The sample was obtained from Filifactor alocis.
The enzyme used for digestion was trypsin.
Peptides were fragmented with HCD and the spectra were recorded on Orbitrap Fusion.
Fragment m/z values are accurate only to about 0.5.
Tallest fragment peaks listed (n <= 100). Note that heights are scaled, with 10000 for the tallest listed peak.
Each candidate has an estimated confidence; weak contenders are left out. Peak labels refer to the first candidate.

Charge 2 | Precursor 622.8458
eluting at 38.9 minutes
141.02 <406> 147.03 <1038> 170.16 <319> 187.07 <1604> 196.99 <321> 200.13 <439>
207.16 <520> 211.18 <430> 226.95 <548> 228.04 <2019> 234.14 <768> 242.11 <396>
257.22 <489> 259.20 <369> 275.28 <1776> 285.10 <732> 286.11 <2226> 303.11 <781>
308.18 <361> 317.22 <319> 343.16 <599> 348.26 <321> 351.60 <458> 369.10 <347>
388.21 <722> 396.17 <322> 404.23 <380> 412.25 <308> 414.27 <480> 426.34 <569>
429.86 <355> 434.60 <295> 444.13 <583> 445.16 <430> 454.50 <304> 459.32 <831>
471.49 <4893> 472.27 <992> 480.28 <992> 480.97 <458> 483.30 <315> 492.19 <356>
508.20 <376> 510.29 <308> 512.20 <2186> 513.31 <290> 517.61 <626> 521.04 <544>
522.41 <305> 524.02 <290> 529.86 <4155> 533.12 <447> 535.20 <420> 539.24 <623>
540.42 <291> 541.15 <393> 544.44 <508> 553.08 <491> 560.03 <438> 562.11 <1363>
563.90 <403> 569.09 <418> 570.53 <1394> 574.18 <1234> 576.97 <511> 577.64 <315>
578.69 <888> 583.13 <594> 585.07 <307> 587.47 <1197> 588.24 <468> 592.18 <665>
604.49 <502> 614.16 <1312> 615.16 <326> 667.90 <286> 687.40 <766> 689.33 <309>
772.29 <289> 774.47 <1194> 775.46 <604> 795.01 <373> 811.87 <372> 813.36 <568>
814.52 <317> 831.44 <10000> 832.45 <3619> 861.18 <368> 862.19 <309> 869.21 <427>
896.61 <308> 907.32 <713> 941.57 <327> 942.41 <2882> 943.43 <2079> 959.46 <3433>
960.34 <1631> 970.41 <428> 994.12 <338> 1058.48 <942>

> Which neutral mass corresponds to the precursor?
The m/z less the proton mass (1.00728), all multiplied by 2, is 1243.677 Da.

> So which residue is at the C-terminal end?
That is lysine (K).

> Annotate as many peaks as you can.
ion	m/z
y1	147.03
y2	275.28
y3	388.21
y4	459.32
y5	574.18
y6	687.40
y7	774.47
y8	831.44
y9	959.46
y9(2+)	480.28
y10	1058.48
y10(2+)	529.86
y11(2+)	587.47
b2	187.07
b3	286.11
b4	414.27
b10	970.41
y9-H2O	941.57
b4-H2O	396.17
b5 or y9-H2O(2+)	471.49
y9-NH3 or a10	942.41
parent-H2O(2+)	614.16
y7 iso1	775.46
y8 iso1	832.45
y9 iso1	960.34

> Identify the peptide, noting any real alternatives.
ADVQGSIDAIKK - 0.99

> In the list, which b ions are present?
b2, b3, b4 and b10.

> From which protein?
Translation initiation factor IF-2 (infB, D6GRX2), residues 566 to 577.

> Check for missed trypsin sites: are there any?
1, C-terminal to K11.